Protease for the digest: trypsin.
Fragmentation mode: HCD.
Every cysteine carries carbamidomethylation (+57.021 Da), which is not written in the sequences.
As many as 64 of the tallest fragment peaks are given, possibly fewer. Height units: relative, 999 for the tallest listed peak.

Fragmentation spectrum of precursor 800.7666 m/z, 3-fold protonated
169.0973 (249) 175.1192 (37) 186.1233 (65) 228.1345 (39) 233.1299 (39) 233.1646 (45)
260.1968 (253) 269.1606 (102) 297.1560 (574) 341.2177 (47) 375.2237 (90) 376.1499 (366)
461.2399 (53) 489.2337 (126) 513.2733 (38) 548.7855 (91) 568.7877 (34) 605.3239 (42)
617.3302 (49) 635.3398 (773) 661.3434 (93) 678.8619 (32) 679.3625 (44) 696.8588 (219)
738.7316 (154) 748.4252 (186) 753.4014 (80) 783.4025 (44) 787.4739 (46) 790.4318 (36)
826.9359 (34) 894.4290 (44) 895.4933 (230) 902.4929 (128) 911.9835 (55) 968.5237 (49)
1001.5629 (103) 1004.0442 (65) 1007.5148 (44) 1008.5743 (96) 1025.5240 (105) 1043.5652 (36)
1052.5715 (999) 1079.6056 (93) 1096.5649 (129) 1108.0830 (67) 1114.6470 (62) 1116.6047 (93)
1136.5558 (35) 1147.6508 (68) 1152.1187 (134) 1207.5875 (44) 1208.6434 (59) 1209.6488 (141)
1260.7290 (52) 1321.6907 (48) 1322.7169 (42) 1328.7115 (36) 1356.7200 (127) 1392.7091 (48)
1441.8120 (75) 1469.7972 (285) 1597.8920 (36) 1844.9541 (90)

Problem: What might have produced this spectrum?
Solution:
1. PAQPALSREELEALFLPYDLK: very strong

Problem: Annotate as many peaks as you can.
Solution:
169.0973  b2
260.1968  y2
269.1606  a3
297.1560  b3
375.2237  y3
376.1499  internal PYD
461.2399  internal EALF
489.2337  internal LPYD
617.3302  y5-H2O
635.3398  y5
661.3434  b12²⁺
696.8588  b13²⁺
748.4252  y6
753.4014  b14²⁺
826.9359  b15²⁺
895.4933  y7
911.9835  y15²⁺
968.5237  y16²⁺
1004.0442  y17²⁺
1008.5743  y8
1043.5652  y18-H2O²⁺
1052.5715  y18²⁺
1079.6056  y9
1108.0830  y19-NH3²⁺
1116.6047  y19²⁺
1152.1187  y20²⁺
1392.7091  b13